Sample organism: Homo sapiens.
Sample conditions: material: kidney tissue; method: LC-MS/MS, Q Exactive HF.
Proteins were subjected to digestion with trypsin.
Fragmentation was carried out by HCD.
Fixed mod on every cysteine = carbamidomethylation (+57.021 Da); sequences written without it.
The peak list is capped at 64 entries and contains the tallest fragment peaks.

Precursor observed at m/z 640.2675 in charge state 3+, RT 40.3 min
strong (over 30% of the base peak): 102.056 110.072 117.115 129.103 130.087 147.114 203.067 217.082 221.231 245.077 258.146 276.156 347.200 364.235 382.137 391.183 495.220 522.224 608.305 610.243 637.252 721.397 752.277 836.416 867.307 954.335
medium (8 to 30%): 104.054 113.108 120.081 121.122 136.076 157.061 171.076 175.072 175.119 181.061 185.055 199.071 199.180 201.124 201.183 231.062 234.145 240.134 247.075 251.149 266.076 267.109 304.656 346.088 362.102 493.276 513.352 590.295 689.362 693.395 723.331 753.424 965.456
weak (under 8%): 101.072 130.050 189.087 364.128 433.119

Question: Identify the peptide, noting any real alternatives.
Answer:
* LLHEDLDESDDDMDEK: 99%

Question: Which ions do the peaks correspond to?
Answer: 102.056 E immonium, 104.054 M immonium, 110.072 H immonium, 129.103 y1-18, 130.087 y1-17, 147.114 y1, 175.072 internal SD-28, 185.055 internal SD-18, 189.087 internal ES-28, 199.071 internal ES-18, 199.180 a2, 203.067 internal SD, 217.082 internal ES, 231.062 internal DD, 245.077 internal ED, 247.075 internal DM, 251.149 internal LH, 258.146 y2-18, 267.109 internal HE, 276.156 y2, 304.656 b5^2, 346.088 internal DDD, 362.102 internal DDM, 364.128 internal HED-18, 364.235 b3, 382.137 internal HED, 391.183 y3, 433.119 internal SDDD, 493.276 b4, 495.220 internal LHED, 522.224 y4, 590.295 b5-18, 608.305 b5, 637.252 y5, 752.277 y6, 836.416 b7, 867.307 y7, 954.335 y8, 965.456 b8

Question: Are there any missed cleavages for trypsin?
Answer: None were missed.

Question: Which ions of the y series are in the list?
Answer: y1, y2, y3, y4, y5, y6, y7 and y8.

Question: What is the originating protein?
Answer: Arf-GAP with SH3 domain, ANK repeat and PH domain-containing protein 2 (ASAP2, O43150), residues 693 to 708.